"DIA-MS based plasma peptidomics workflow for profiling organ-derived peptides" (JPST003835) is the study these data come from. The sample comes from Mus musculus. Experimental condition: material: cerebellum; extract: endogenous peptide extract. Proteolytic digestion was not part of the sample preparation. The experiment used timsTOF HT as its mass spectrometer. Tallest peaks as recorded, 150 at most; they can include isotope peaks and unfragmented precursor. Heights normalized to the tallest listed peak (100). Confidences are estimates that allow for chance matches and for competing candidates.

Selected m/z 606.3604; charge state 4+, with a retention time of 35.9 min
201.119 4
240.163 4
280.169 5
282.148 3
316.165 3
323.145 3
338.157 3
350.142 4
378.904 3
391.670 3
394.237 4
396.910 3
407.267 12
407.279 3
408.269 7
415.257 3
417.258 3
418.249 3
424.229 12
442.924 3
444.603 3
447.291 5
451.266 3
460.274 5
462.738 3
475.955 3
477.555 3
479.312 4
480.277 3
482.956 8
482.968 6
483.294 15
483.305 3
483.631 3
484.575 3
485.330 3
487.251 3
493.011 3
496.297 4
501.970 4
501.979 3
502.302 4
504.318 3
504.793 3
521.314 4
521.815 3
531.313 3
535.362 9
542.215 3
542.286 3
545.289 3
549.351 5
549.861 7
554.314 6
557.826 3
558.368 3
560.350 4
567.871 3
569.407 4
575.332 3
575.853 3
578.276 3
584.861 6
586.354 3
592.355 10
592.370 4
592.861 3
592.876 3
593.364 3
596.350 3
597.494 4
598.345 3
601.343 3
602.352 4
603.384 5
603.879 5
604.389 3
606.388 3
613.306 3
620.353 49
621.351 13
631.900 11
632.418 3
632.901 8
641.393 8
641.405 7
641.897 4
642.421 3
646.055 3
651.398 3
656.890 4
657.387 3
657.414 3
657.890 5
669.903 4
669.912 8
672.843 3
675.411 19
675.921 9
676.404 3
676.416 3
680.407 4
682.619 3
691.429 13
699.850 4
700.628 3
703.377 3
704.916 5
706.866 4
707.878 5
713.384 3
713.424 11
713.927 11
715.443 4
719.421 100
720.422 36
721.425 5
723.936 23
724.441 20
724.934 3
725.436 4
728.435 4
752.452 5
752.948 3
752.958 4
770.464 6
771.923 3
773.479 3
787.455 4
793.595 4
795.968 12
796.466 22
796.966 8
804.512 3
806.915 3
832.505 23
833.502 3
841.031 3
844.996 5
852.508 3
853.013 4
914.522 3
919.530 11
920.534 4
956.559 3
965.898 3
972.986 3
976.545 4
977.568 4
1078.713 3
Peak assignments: [(407.267, "y3+"), (535.362, "y4+"), (567.871, "y10++"), (603.384, "y11++"), (631.900, "y12++"), (675.411, "y13++"), (723.936, "y14++"), (482.956, "y14+++"), (752.452, "y15++"), (501.970, "y15+++"), (795.968, "y16++"), (852.508, "y17++"), (770.464, "y23+++"), (424.229, "b4+"), (620.353, "b6+"), (719.421, "b7+"), (832.505, "b8+"), (919.530, "b9+"), (460.274, "b9++"), (976.545, "b10+"), (787.455, "y16-NH3++"), (602.352, "b6-H2O+"), (451.266, "b9-H2O++"), (480.277, "b10-NH3++"), (771.923, "b17-H2O++"), (592.355, "a6+"), (691.429, "a7+"), (804.512, "a8+"), (415.257, "STLL internal"), (549.351, "PRPVV internal"), (408.269, "y3+ isotope"), (502.302, "y15+++ isotope"), (621.351, "b6+ isotope"), (720.422, "b7+ isotope"), (721.425, "b7+ 2nd isotope"), (724.441, "y14++ isotope"), (752.948, "y15++ isotope"), (752.958, "y15++ isotope"), (796.466, "y16++ isotope"), (796.966, "y16++ 2nd isotope"), (833.502, "b8+ isotope"), (853.013, "y17++ isotope"), (920.534, "b9+ isotope")]
Shortlist: {"[Acetyl]-AGPRPVVLSGPSGAGKSTLLKKLF": 0.99}
Intensity explained: 55%
Cleavages seen: 13 of 23
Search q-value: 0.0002
Species: Mus musculus